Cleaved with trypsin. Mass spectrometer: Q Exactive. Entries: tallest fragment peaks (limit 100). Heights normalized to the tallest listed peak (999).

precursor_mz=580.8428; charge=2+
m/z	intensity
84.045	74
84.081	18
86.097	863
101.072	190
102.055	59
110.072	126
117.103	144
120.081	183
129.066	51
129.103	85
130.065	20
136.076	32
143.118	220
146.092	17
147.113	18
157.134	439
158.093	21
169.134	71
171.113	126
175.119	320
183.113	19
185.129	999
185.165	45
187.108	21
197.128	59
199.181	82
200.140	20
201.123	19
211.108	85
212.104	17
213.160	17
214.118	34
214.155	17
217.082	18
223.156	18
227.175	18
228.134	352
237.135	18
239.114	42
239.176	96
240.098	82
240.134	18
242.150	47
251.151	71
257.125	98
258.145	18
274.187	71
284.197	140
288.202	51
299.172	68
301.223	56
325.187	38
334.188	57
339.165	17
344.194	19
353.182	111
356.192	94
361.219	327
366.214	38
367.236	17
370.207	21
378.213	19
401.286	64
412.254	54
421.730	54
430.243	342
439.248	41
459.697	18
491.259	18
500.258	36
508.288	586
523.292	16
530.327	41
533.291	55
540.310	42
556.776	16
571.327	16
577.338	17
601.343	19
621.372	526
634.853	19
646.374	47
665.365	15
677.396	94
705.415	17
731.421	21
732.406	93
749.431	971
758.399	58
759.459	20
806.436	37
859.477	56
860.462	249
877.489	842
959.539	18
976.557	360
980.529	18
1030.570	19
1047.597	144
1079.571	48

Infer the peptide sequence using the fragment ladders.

The precursor ion at m/z 580.8428 carries charge 2+, so its neutral mass is 1159.671 Da.

y ladder (C-terminus first), start = water + proton (19.018):
y1 175.119: +156.101 = R
y2 274.187: +99.068 = V
y3 361.219: +87.032 = S
y4 508.288: +147.069 = F
y5 621.372: +113.084 = L/I
y6 749.431: +128.059 = Q
y7 877.489: +128.058 = Q
y8 976.557: +99.068 = V
y9 1047.597: +71.040 = A
Between the last y ion and the whole peptide (MH+): 113.08 = L/I

Beginning at a proton (1.007), read the b ions from the N-terminus:
b2 185.129: +184.122 = a gap (could be A + L/I, in either order)
b3 284.197: +99.068 = V
b4 412.254: +128.057 = Q
b5 540.310: +128.056 = Q

So the match is LAVQQIFSVR, and its mass works out to 1159.671 Da. Telling L from I takes more than these masses.

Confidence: 0.99
Fragment matches: 185.13 [b(2)+], 749.43 [y(6)+], 86.10 [Imm-L/I], 877.49 [y(7)+], 508.29 [y(4)+], 621.37 [y(5)+], 157.13 [a(2)+], 976.56 [y(8)+], 228.13 [VQ internal], 430.24 [y(7)-H2O++], 361.22 [y(3)+], 175.12 [y(1)+], 860.46 [y(7)-NH3+], 143.12 [AV-CO internal], 101.07 [Imm-Q], 120.08 [Imm-F], 1047.60 [y(9)+], 284.20 [b(3)+], 171.11 [AV internal], 257.13 [QQ internal], 356.19 [VQQ internal], 732.41 [y(6)-NH3+], 84.05 [Imm-Q-NH3], 274.19 [y(2)+], 299.17 [AVQ internal], 859.48 [y(7)-H2O+], 412.25 [b(4)+], 242.15 [QI internal], 540.31 [b(5)+], 439.25 [y(7)++], 366.21 [y(6)-H2O++], 370.21 [QQI internal], 158.09 [y(1)-NH3+], 187.11 [SV internal], 731.42 [y(6)-H2O+], 200.14 [VQ-CO internal], 344.19 [y(3)-NH3+], 1030.57 [y(9)-NH3+], 959.54 [y(8)-NH3+], 491.26 [y(4)-NH3+], 214.16 [QI-CO internal], 523.29 [b(5)-NH3+]